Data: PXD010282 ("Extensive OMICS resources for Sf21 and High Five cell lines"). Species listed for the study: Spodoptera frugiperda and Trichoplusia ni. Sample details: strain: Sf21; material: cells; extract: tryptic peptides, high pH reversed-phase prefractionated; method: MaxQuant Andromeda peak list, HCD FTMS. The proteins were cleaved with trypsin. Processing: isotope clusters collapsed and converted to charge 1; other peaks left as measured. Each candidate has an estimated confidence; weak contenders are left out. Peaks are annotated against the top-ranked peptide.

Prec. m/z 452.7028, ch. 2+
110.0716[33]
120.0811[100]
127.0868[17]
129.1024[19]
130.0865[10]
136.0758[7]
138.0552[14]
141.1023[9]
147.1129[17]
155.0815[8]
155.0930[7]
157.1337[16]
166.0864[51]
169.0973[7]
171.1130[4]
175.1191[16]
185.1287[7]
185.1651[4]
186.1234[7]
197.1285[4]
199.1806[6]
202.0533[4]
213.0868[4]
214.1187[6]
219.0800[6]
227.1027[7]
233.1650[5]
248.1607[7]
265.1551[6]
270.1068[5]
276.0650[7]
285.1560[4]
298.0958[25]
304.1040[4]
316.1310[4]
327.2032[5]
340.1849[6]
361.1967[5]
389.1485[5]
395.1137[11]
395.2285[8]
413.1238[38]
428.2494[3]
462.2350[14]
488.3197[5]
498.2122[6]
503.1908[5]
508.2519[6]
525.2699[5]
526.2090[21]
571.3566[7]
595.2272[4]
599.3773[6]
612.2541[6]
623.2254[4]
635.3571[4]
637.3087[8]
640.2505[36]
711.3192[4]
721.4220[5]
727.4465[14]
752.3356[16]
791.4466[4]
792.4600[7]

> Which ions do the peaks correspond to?
- 166.0864: y_1
- 265.1551: y_2
- 298.0958: b_2
- 413.1238: b_3
- 526.2090: b_4
- 640.2505: b_5
- 395.1137: b_3-H2O
- 623.2254: b_5-NH3
- 498.2122: a_4
- 612.2541: a_5
- 186.1234: int(NV-CO)
- 214.1187: int(NV)
- 276.0650: int(C(cam)D)
- 327.2032: int(LNV)
- 389.1485: int(C(cam)DL)
- 503.1908: int(C(cam)DLN)
- 110.0716: imm(H)
- 120.0811: imm(F)

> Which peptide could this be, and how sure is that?
* HC(cam)DLNVF (prob. 95%)

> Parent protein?
Purine nucleoside phosphorylase (LOC118272792, A0A9R0EMQ3, Spodoptera frugiperda), residues 273 to 279; the same sequence is also encoded elsewhere (other genes: 1).

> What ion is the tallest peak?
m/z 120.0811 = imm(F); the immonium ion of phenylalanine.

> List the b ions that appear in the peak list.
b2, b3, b4 and b5.

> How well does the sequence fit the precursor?
The calculated m/z is 452.7027, so the error is +0.2 ppm.